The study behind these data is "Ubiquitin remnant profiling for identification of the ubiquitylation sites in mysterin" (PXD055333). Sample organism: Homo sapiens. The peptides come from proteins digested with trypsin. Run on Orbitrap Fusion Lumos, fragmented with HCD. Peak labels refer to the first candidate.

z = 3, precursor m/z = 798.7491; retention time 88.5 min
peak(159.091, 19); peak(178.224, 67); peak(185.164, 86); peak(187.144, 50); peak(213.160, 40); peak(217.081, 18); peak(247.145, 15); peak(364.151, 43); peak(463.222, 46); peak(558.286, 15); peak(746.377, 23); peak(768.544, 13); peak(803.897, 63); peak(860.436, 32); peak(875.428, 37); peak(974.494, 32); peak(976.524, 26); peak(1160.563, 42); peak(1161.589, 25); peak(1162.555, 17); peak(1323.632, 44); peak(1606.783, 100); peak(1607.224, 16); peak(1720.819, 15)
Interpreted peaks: 1606.783 [y12], 185.164 [a2], 803.897 [y12^2], 463.222 [internal-SEFV], 1323.632 [y9], 364.151 [internal-SEF], 1160.563 [y8], 213.160 [b2], 875.428 [y6], 974.494 [y7], 860.436 [y13^2], 746.377 [y5], 159.091 [immonium W], 217.081 [internal-SE], 247.145 [internal-FV], 558.286 [b5-H2O]
Putative IDs:
- VISEFVIPSVYWVEDQNK[GG]K 0.80
- VISEFVIPSVYWVEDQNKK[GG] 0.05
Positional isomers that this scan does not fully resolve.
From protein: E3 ubiquitin-protein ligase makorin-2 (MKRN2, Q9H000)
Species: Homo sapiens
Neutral mass: 2393.225 Da